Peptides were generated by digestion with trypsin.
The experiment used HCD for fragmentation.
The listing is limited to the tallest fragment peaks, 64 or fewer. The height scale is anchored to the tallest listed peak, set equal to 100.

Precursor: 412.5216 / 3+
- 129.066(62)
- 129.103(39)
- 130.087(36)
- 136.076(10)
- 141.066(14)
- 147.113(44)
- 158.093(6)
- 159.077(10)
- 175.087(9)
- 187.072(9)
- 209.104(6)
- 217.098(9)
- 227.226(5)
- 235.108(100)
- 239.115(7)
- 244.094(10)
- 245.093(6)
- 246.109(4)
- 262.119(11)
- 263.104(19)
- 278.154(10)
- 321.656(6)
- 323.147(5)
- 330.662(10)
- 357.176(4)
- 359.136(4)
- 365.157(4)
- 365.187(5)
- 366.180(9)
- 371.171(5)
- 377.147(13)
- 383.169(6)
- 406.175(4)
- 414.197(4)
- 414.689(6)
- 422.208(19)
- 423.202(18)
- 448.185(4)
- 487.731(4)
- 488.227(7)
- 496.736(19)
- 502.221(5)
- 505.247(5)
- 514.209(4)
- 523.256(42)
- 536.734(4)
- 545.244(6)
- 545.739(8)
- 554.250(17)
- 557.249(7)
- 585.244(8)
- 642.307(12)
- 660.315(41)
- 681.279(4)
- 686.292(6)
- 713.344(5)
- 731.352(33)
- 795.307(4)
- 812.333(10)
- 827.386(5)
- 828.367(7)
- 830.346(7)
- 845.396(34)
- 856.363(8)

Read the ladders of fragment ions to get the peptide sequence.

The uncharged mass of the precursor at m/z 412.5216 (3+) is 1234.543 Da.

y ions: C-terminus first, starting mass water plus a proton (19.018):
y1 147.113: +128.095 = K
y2 278.154: +131.041 = M
y3 365.187: +87.033 = S
y4 422.208: +57.021 = G
y5 523.256: +101.048 = T
y6 660.315: +137.059 = H
y7 731.352: +71.037 = A
y8 845.396: +114.044 = N
The gap from the last y ion to the whole peptide (MH+) is 390.15, which corresponds to a gap of unknown composition

For the b series, read from the N-terminus and start from a proton (1.007):
b ion 129.066: +128.059 = a gap, perhaps Q, or A + G
b ion 244.094: +115.028 = D

Across the two ladders, b 244.094 to the complement of y 845.396: 147.07 = F

From these steps alone: (128.059 Da)DFNAHTGSMK.

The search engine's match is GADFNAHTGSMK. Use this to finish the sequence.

128.059 Da is GA, whose residues add up to 128.059.
The peptide's calculated mass is 1234.540 Da.

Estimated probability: 99%
Fragment matches: 235.108 is int(DF-CO), 129.066 is b2, 147.113 is y1, 523.256 is y5, 660.315 is y6, 129.103 is y1-H2O, 130.087 is y1-NH3, 845.396 is y8, 731.352 is y7, 263.104 is int(DF), 496.736 is y9 2+, 422.208 is y4, 423.202 is y8 2+, 554.250 is y10 2+, 141.066 is int(TG-H2O), 377.147 is int(DFN), 642.307 is y6-H2O, 262.119 is int(FN), 330.662 is y6 2+, 278.154 is y2, 244.094 is b3, 159.077 is int(TG), 187.072 is int(AD), 366.180 is y7 2+, 545.739 is y10-NH3 2+, 828.367 is y8-NH3, 488.227 is y9-NH3 2+, 239.115 is int(HT), 545.244 is y10-H2O 2+, 321.656 is y6-H2O 2+, 414.689 is y8-NH3 2+, 383.169 is int(HTGS), 209.104 is int(AH), 713.344 is y7-H2O, 505.247 is y5-H2O, 365.187 is y3, 323.147 is int(NAH), 827.386 is y8-H2O, 357.176 is y7-H2O 2+, 487.731 is y9-H2O 2+, 414.197 is y8-H2O 2+, 448.185 is int(ADFN), 246.109 is int(TGS)